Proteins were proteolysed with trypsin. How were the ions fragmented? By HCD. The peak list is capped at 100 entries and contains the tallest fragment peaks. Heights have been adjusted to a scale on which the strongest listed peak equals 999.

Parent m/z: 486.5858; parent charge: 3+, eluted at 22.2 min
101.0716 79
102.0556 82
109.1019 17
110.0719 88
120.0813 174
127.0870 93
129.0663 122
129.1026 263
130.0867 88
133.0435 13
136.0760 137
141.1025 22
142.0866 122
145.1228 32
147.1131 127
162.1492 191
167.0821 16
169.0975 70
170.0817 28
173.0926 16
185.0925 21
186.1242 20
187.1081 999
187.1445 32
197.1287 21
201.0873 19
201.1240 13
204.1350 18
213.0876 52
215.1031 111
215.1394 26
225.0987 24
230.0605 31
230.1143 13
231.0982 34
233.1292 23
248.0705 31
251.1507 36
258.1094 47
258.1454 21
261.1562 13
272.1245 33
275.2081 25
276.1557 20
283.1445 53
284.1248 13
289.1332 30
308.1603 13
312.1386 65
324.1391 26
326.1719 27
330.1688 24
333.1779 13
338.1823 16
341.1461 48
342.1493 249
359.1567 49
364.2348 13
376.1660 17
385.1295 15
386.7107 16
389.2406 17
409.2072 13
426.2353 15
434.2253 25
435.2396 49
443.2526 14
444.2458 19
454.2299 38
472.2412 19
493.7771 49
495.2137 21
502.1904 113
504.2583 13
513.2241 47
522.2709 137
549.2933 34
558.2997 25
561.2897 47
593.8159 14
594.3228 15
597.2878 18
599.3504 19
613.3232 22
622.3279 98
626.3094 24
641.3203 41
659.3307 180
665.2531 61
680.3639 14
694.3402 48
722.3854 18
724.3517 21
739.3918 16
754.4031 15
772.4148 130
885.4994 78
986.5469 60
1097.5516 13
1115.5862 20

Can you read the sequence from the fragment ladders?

Precursor neutral mass is 1456.736 Da (m/z 486.5858, charge state 3+).

y series, reading in from the C-terminus, initial value water plus a proton (19.018):
y1 147.1131: +128.0953 = K
y2 275.2081: +128.0950 = K
y3 435.2396: +160.0315 = C(+57.02)
y4 522.2709: +87.0313 = S
y5 659.3307: +137.0598 = H
y6 772.4148: +113.0841 = L/I
y7 885.4994: +113.0846 = L/I
y8 986.5469: +101.0475 = T
y9 1115.5862: +129.0393 = E
What remains between the final y ion and the whole peptide (MH+)? 342.16 = an open gap

Take a proton (1.007) as the start and read the b series from the N-terminus:
b2 215.1031: +214.0958 = perhaps D + V (order unknown)
b3 272.1245: +57.0214 = G

The complement of y 1115.5862 lies 71.04 from b 272.1245: A

These steps get as far as (214.0958 Da)GAETLLHSC[Carbamidomethyl]KK, leaving the gaps open. Each L may be isoleucine.

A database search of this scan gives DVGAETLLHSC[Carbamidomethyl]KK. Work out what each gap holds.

DV accounts for the 214.0958 gap (calc. 214.095).
Peptide mass: 1456.734 Da (calculated).

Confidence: very high, 99%
Peaks accounted for: 147.1131 y1, 275.2081 y2, 435.2396 y3, 522.2709 y4, 659.3307 y5, 330.1688 y5^2+, 772.4148 y6, 386.7107 y6^2+, 885.4994 y7, 443.2526 y7^2+, 986.5469 y8, 493.7771 y8^2+, 1115.5862 y9, 558.2997 y9^2+, 593.8159 y10^2+, 622.3279 y11^2+, 215.1031 b2, 272.1245 b3, 129.1026 y1-H2O, 130.0867 y1-NH3, 504.2583 y4-H2O, 641.3203 y5-H2O, 754.4031 y6-H2O, 549.2933 y9-H2O^2+, 613.3232 y11-H2O^2+, 187.1081 a2, 101.0716 int GA-CO, 129.0663 int GA, 173.0926 int AE-CO, 187.1445 int TL-CO, 197.1287 int TL-H2O, 201.0873 int AE, 213.0876 int ET-H2O, 215.1394 int TL, 225.0987 int HS, 230.0605 int SC[Carbamidomethyl]-H2O, 231.0982 int ET, 248.0705 int SC[Carbamidomethyl], 251.1507 int LH, 258.1094 int GAE, 289.1332 int C[Carbamidomethyl]K, 338.1823 int LHS, 359.1567 int GAET, 364.2348 int LLH, 376.1660 int SC[Carbamidomethyl]K, 385.1295 int HSC[Carbamidomethyl], 513.2241 int HSC[Carbamidomethyl]K, 102.0556 immonium E, 110.0719 immonium H, 133.0435 immonium C(cam), 594.3228 y10^2+ isotope